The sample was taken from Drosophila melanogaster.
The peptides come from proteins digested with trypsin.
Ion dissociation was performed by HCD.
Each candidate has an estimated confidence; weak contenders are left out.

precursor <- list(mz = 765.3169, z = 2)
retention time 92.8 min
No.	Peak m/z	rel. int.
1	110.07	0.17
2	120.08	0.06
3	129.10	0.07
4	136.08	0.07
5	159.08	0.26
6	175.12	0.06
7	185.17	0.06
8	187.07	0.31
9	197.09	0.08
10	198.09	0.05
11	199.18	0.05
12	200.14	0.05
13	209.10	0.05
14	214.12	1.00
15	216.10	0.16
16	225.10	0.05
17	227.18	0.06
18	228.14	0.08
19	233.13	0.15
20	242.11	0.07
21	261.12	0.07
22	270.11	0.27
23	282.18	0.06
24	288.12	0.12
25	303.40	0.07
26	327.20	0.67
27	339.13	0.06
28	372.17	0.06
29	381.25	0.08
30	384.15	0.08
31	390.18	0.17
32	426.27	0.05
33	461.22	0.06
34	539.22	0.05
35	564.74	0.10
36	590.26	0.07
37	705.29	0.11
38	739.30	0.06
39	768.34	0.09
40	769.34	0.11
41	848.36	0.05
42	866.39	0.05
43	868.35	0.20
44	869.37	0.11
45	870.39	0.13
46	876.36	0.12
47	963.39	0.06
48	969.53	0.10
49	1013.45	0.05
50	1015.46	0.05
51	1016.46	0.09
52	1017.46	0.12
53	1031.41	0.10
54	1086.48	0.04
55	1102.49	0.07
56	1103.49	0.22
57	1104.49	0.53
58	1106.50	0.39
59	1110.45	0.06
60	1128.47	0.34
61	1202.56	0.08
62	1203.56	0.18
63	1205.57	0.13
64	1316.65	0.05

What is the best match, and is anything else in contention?
DATNPYYDEAHSF
Chance of being right: 0.99

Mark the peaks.
mz,ion
390.18,y(3)
461.22,y(4)
590.26,y(5)
705.29,y(6)
868.35,y(7)
1031.41,y(8)
1128.47,y(9)
564.74,y(9)++
187.07,b(2)
288.12,b(3)
372.17,y(3)-H2O
1110.45,y(9)-H2O
270.11,b(3)-H2O
384.15,b(4)-H2O
159.08,a(2)
539.22,internal PYYD
739.30,internal PYYDEA
110.07,imm H
120.08,imm F
136.08,imm Y

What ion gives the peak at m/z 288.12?
The signal at m/z 288.12 corresponds to b(3), namely the first 3 residues (DAT), charge 1+.

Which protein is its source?
Glutathione S transferase T1 (GstT1, Q7K0B6), residues 203 to 215.

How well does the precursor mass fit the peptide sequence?
The deviation from the calculated m/z of 765.3126 is +5.6 ppm.